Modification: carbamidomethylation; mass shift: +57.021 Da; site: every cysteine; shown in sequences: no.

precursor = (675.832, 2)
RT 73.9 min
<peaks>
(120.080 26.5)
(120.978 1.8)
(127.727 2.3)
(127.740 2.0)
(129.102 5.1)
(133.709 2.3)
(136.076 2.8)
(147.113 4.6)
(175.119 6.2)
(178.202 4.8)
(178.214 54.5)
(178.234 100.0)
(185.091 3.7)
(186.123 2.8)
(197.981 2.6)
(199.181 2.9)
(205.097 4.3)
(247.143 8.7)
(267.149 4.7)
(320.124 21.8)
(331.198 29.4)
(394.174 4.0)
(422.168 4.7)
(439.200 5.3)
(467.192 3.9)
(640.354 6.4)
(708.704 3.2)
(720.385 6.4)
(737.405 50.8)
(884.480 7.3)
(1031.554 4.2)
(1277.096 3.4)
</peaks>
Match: FGDFFPGTGHIR
Estimated probability: 99%
Theoretical neutral mass: 1349.6517 Da; Share of listed intensity explained: 35%; Bonds covered: 6 of 11; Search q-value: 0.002; Observed mass: 1349.649 Da; Residues whose order the peaks leave open: F1-G2, G7-I11
Explained peaks: 175.119: y1, 640.354: y6, 737.405: y7, 884.480: y8, 205.097: b2, 320.124: b3, 467.192: b4, 720.385: y7-NH3, 439.200: a4, 120.080: immonium F

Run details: The sample analysed here came from Arabidopsis thaliana. Conditions of this sample: strain: Col-0; method: IP-MS, 140 min gradient, Orbitrap. The enzyme used for digestion was trypsin. For these spectra the fragmentation method was HCD.